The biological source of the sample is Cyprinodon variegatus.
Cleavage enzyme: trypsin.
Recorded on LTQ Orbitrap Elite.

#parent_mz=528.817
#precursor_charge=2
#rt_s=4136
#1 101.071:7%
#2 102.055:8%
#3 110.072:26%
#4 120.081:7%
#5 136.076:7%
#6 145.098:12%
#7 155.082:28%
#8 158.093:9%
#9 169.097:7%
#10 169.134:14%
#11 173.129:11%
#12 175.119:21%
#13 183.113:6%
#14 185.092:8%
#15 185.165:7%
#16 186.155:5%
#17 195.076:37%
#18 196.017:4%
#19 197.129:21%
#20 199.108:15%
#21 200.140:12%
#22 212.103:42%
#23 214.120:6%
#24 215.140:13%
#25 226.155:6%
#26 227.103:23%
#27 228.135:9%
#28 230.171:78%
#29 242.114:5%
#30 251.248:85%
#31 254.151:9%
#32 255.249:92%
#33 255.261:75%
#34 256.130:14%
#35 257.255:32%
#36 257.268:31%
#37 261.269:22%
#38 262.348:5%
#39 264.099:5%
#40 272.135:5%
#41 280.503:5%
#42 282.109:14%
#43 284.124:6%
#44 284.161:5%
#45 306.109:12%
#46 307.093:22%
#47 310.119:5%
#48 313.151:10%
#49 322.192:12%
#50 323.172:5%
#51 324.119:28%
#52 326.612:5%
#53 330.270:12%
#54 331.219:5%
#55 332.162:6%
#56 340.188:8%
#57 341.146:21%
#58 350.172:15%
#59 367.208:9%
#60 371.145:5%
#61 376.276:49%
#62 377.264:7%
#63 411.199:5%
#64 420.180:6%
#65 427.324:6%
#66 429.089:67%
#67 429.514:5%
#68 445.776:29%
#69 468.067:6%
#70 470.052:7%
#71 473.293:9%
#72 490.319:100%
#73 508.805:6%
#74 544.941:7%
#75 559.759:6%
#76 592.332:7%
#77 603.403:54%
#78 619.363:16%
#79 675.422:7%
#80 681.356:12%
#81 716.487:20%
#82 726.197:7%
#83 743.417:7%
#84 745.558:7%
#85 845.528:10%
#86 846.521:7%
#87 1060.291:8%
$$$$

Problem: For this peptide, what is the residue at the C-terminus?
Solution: K, lysine.

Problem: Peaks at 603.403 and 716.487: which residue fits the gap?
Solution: A gap of 113.084 fits leucine or isoleucine (L/I), residue mass 113.084.

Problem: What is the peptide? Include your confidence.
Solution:
1) NPELINK(+229.16) (probable)

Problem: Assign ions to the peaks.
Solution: 376.28 is y1 | 490.32 is y2 | 603.40 is y3 | 716.49 is y4 | 845.53 is y5 | 212.10 is b2 | 341.15 is b3 | 681.36 is b6 | 473.29 is y2-NH3 | 195.08 is b2-NH3 | 324.12 is b3-NH3 | 313.15 is a3 | 340.19 is internal PEL | 102.06 is imm E | 230.17 is cleaved tag